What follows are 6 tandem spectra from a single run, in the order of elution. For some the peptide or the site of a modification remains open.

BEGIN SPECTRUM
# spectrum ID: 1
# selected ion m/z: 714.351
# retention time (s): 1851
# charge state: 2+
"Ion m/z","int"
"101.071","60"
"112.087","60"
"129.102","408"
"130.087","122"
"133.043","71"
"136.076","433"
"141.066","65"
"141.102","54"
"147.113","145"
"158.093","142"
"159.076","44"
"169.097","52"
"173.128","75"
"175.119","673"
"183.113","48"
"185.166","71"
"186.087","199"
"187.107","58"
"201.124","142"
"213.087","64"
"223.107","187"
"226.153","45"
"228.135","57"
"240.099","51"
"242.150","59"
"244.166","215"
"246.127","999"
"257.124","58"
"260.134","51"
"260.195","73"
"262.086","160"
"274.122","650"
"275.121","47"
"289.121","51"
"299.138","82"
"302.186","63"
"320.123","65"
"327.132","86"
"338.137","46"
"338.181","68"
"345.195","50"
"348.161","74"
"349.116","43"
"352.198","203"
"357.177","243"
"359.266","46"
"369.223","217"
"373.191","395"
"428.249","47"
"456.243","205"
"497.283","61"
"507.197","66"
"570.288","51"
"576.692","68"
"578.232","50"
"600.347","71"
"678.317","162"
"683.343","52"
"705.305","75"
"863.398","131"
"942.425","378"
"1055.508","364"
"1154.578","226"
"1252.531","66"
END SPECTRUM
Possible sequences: {"C(cam)LVINDSEQPPR": "99%"}
Modified residues: carbamidomethylation on C1 | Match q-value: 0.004 | Organism: Phaeodactylum tricornutum
Matched peaks:
101.071 immonium Q
112.087 immonium R-NH3
133.043 a1
158.093 y1-NH3
175.119 y1
228.135 internal IN
246.127 a2
274.122 b2
345.195 a3
352.198 y3-NH3
369.223 y3
373.191 b3
497.283 y4
942.425 y8
1055.508 y9
1154.578 y10

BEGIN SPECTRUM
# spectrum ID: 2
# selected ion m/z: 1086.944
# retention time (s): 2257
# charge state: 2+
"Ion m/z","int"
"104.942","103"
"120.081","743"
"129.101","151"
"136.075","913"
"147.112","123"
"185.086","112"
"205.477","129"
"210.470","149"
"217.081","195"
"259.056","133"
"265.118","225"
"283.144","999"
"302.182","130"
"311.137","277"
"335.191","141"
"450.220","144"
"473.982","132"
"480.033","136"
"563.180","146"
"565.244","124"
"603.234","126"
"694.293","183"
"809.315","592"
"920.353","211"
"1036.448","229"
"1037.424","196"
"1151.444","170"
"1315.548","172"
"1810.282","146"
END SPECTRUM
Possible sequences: {"FYTDTETYDVQDEDDTSK picked at isotope +1": "90%"}
Modified residues: none | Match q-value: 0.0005 | Organism: Phaeodactylum tricornutum
Matched peaks:
120.081 immonium F
129.101 y1-H2O
136.075 immonium Y
147.112 y1
217.081 internal TD
265.118 internal YT
283.144 a2
311.137 b2
335.191 y3
450.220 y4
565.244 y5
694.293 y6
809.315 y7
920.353 y8-NH3
1036.448 y9

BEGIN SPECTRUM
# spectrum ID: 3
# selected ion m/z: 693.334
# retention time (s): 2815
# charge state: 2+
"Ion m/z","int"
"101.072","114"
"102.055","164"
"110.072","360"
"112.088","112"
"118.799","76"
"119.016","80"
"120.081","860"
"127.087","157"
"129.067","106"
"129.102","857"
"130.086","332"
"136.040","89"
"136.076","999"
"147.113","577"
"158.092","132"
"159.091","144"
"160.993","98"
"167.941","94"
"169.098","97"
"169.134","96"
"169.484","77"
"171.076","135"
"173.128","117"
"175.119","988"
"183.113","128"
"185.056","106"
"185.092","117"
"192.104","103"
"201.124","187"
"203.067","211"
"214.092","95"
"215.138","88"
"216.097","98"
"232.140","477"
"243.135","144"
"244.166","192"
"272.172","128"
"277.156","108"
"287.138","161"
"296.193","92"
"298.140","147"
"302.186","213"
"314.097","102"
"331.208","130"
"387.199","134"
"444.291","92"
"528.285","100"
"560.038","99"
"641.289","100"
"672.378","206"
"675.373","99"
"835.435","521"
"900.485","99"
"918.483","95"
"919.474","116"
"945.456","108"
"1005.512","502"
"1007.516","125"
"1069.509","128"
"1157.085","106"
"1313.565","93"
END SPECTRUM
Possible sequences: {"DSLSM(ox)YNNLVGR picked at isotope +1": "99%"}
Modified residues: oxidation on M5 | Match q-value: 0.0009 | Organism: Phaeodactylum tricornutum
Matched peaks:
112.088 immonium R-NH3
136.076 immonium Y
158.092 y1-NH3
175.119 y1
185.056 b2-H2O
203.067 b2
232.140 y2
298.140 b3-H2O
331.208 y3
444.291 y4
672.378 y6
835.435 y7
918.483 y8-CH4SO
1005.512 y9-CH4SO
1069.509 y9

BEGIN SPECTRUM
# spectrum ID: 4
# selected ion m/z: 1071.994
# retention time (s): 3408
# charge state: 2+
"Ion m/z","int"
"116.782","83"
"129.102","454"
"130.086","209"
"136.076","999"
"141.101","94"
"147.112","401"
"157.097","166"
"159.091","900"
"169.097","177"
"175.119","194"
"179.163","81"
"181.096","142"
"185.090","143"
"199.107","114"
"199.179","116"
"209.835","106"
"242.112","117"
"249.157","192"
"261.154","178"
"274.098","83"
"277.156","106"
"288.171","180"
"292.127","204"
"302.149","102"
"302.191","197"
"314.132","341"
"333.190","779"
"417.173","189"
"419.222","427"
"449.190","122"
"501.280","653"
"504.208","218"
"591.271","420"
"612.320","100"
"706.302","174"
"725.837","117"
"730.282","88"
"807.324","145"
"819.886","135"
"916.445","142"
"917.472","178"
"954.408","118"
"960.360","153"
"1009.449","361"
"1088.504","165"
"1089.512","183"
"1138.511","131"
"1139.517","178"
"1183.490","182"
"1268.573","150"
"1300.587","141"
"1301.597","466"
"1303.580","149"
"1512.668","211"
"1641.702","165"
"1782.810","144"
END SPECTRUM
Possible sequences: {"SPGFDPERPGLDEDEPAWK picked at isotope +1": "90%"}
Modified residues: none | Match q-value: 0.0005 | Organism: Phaeodactylum tricornutum
Matched peaks:
129.102 y1-H2O
130.086 y1-NH3
147.112 y1
157.097 a2
159.091 immonium W
185.090 b2
242.112 b3
302.149 internal PGF
333.190 y2
417.173 internal PGFD
501.280 y4
504.208 b5
612.320 y5-H2O
819.886 y14^2+
1268.573 b12
1512.668 b14
1641.702 b15

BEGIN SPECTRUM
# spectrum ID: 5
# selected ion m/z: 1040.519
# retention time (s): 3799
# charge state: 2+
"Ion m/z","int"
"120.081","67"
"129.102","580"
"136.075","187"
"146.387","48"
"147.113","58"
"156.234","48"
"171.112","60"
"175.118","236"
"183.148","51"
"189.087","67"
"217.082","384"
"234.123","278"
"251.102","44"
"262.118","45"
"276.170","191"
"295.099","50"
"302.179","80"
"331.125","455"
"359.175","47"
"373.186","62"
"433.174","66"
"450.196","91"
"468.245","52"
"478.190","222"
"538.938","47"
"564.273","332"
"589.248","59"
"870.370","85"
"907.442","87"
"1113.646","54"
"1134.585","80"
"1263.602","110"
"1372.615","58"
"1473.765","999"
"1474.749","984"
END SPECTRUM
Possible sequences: {"SENFKPIEQVTLEPYER picked at isotope +1": "98%"}
Modified residues: none | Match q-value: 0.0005 | Organism: Phaeodactylum tricornutum
Matched peaks:
120.081 immonium F
136.075 immonium Y
175.118 y1
189.087 a2
217.082 b2
234.123 internal NF-CO
262.118 internal NF
276.170 internal FK
331.125 b3
450.196 y3-NH3
468.245 internal PIEQ
478.190 b4
564.273 y4
907.442 y7
1134.585 y9
1263.602 y10
1473.765 y12

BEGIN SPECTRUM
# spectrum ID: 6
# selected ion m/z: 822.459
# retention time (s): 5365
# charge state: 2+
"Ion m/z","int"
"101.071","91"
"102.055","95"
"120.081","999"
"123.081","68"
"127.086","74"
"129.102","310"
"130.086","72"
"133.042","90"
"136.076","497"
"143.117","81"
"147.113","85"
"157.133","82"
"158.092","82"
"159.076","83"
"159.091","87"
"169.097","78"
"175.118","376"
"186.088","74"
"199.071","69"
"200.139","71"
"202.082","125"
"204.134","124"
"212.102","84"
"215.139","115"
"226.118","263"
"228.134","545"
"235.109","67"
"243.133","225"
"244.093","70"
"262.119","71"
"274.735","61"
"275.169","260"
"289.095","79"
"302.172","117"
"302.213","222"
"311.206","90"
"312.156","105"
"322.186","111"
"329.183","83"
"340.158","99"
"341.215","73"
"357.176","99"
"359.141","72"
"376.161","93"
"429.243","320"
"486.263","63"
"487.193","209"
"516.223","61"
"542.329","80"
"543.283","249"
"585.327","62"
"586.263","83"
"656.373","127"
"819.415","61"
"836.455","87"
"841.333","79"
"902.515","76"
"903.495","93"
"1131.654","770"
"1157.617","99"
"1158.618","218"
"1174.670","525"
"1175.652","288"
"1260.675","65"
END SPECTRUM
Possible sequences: {"GGILEPAGITEIK(carb)FR": "40%"}
Matched peaks:
102.055 immonium E
120.081 immonium F
158.092 y1-NH3
175.118 y1
200.139 a3
226.118 internal PAG
228.134 b3
322.186 y2
341.215 b4
836.455 y6
1157.617 y10-NH3
1174.670 y10

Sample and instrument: The material is from Phaeodactylum tricornutum. The sample: strain: Pt1 CCMP2561; material: cells; time: 7 days. Digestion of the proteins employed trypsin. The instrument in this experiment was Q Exactive HF; ions were fragmented by HCD.